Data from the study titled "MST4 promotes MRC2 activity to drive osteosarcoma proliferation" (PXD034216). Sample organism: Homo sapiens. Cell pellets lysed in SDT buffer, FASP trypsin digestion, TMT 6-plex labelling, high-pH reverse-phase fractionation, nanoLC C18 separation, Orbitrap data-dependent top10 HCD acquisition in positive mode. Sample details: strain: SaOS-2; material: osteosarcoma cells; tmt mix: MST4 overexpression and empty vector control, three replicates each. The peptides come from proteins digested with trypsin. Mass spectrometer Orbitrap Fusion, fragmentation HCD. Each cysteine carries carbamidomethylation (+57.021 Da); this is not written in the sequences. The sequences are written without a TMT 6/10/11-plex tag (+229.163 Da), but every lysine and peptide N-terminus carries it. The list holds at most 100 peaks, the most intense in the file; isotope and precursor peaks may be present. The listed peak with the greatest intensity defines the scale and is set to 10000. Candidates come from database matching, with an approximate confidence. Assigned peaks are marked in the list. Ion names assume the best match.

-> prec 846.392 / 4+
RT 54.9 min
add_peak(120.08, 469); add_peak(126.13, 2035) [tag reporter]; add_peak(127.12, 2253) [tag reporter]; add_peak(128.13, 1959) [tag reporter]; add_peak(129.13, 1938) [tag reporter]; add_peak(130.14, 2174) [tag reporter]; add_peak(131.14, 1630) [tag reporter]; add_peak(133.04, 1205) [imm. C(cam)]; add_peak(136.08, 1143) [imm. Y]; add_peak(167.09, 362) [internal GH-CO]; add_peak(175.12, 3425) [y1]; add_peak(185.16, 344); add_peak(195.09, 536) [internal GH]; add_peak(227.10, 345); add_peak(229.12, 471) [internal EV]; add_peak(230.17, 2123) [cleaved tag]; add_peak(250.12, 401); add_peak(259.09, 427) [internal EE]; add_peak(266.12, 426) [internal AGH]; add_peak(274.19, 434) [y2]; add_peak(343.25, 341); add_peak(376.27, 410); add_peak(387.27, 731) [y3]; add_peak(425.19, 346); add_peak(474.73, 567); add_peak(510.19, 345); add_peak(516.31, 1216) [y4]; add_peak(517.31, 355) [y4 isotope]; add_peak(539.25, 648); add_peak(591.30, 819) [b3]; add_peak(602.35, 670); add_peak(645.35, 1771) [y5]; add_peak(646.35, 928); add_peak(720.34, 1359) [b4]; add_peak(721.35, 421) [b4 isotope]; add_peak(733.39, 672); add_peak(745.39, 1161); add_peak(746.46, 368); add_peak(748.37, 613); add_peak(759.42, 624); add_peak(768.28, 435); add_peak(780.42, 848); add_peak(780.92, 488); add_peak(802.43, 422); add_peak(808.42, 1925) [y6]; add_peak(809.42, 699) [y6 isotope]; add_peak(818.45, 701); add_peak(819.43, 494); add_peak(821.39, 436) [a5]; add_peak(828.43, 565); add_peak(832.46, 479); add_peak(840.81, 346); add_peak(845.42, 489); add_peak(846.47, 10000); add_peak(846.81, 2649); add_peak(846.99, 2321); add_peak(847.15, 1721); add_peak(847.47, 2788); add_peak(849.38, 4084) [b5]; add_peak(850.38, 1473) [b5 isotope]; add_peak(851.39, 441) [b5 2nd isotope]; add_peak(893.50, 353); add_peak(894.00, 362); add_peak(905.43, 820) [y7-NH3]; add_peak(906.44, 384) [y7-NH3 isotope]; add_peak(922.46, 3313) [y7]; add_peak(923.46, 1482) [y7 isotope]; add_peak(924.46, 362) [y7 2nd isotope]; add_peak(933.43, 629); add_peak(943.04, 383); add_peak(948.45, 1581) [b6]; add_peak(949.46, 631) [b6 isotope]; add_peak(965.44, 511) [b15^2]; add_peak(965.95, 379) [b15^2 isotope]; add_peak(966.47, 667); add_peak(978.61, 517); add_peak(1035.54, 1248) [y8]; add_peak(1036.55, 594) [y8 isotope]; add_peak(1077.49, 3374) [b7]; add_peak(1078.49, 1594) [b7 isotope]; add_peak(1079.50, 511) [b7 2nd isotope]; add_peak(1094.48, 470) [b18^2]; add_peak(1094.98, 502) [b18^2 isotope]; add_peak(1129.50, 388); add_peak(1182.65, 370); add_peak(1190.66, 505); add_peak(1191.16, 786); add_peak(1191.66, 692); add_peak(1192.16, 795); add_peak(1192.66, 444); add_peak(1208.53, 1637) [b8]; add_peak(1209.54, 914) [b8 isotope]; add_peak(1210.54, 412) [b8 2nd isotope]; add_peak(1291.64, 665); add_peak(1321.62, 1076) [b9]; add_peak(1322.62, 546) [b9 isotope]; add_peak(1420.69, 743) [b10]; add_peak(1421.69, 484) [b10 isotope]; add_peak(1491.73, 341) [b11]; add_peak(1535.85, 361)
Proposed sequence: MTEEEVEMLVAGHEDSNGCINYEELVR (99%)
Calculated mass: 3381.5366 Da; Bond coverage: 19 of 26; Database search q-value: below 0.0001; Taxon: Homo sapiens; Order not fixed by the main ion series: M1-E3, G12-D15, S16-G18